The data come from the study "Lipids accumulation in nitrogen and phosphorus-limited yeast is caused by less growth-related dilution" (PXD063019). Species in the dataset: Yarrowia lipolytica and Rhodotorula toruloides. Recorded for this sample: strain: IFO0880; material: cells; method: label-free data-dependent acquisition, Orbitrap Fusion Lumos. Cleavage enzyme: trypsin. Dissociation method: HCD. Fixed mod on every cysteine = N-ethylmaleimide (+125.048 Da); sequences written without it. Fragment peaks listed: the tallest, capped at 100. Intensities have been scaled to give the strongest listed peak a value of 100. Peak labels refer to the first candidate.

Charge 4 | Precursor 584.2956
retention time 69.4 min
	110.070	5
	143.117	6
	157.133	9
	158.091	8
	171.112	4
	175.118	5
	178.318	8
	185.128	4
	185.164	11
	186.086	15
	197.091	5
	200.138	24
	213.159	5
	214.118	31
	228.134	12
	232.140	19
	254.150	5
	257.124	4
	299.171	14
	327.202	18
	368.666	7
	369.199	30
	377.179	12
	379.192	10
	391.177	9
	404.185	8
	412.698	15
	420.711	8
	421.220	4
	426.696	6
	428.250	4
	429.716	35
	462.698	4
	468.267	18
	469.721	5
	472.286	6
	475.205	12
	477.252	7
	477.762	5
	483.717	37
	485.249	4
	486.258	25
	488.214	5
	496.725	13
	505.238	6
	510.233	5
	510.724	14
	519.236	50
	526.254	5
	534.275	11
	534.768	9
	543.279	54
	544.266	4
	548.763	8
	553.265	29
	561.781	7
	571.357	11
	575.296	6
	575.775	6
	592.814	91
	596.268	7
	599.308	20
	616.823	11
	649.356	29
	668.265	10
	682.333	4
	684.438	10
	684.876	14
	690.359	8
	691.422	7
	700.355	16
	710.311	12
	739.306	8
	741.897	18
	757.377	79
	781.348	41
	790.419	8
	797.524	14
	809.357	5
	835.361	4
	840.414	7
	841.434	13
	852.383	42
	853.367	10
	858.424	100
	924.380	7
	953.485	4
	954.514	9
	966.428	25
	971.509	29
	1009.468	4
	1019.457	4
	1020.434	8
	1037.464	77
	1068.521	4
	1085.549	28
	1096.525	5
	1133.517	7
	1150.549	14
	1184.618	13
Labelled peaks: 175.118 (y1+ +R), 232.140 (y2+ +G), 369.199 (y3+ +H), 468.267 (y4+ +V), 599.308 (y5+ +M), 700.355 (y6+ +T), 757.377 (y7+ +G), 379.192 (y7++), 858.424 (y8+ +T), 429.716 (y8++), 971.509 (y9+ +L), 486.258 (y9++), 1085.549 (y10+ +N), 543.279 (y10++), 1184.618 (y11+ +V), 592.814 (y11++), 649.356 (y12++ +I), 684.876 (y13++ +A), 741.897 (y14++ +N), 596.268 (b5+), 710.311 (b6+ +N), 781.348 (b7+ +A), 391.177 (b7++), 852.383 (b8+ +A), 426.696 (b8++), 966.428 (b9+ +N), 483.717 (b9++), 1037.464 (b10+ +A), 519.236 (b10++), 1150.549 (b11+ +I), 575.775 (b11++), 682.333 (b13++ +VN), 158.091 (y1-NH3+), 840.414 (y8-H2O+), 420.711 (y8-H2O++), 477.252 (y9-H2O++), 1068.521 (y10-NH3+), 534.275 (y10-H2O++), 534.768 (y10-NH3++), 835.361 (b8-NH3+), 475.205 (b9-NH3++), 1019.457 (b10-H2O+), 1020.434 (b10-NH3+), 510.233 (b10-H2O++), 510.724 (b10-NH3++), 1133.517 (b11-NH3+), 1009.468 (a10+), 157.133 (internal-AI-CO), 185.128 (internal-AI), 185.164 (internal-IV-CO), 186.086 (internal-NA), 200.138 (internal-NL-CO), 213.159 (internal-IV), 214.118 (internal-VN), 228.134 (internal-NL), 257.124 (internal-NAA), 299.171 (internal-NAI), 327.202 (internal-IVN), 428.250 (internal-VNLT), 110.070 (immonium H)
Interpretation: LDTHENAANAIVNLTGTMVHGR
Assignment confidence: 0.99
Mods: none | Chemical formula: C97H160N32O33S | Mass error: -0.6 ppm | Matched intensity: 79% | Cleavages seen: 17 of 21 | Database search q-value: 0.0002 | Observed mass: 2333.153 Da | Order not fixed by the main ion series: L1-E5